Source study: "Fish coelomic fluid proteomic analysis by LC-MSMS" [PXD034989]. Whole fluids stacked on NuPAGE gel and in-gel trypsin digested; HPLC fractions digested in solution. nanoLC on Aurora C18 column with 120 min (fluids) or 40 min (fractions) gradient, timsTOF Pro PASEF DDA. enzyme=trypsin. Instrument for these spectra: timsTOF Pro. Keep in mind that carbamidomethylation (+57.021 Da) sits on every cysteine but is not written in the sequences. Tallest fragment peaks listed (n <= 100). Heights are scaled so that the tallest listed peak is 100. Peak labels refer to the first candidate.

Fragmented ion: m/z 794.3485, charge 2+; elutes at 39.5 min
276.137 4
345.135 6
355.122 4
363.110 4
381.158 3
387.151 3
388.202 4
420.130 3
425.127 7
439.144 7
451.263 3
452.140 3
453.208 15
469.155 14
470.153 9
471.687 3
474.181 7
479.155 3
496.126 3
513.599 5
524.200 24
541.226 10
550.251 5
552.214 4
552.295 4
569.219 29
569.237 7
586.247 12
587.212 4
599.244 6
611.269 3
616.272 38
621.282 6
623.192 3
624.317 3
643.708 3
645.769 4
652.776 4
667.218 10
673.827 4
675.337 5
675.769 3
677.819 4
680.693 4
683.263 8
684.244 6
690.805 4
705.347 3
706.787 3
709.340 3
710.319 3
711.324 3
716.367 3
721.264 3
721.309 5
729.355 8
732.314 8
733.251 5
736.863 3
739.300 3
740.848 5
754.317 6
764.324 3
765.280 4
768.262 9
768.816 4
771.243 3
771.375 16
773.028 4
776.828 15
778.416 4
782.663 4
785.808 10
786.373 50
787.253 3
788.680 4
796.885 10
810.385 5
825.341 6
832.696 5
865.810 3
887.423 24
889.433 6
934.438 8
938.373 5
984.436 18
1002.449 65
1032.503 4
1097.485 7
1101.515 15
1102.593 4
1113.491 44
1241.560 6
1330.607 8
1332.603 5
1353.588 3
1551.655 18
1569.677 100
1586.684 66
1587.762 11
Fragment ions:
345.14	a(3)
355.12	b(3)-H2O
453.21	y(3)
470.15	b(4)-NH3
569.22	b(5)-NH3
586.25	b(5)
599.24	y(4)-NH3
616.27	y(4)
683.26	b(6)-H2O
684.24	b(6)-NH3
721.31	y(12)-H2O++
729.36	y(5)
786.37	y(6)
887.42	y(7)
984.44	y(8)-H2O
1002.45	y(8)
1101.52	y(9)
Peptide: QEDNVDTGLYYDR (99%)
Modified residues: none; Intensity explained: 33%; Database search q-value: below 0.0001; Measured neutral mass: 1586.682 Da; Order not shown by the fragments: Q1-N4, Y11-R13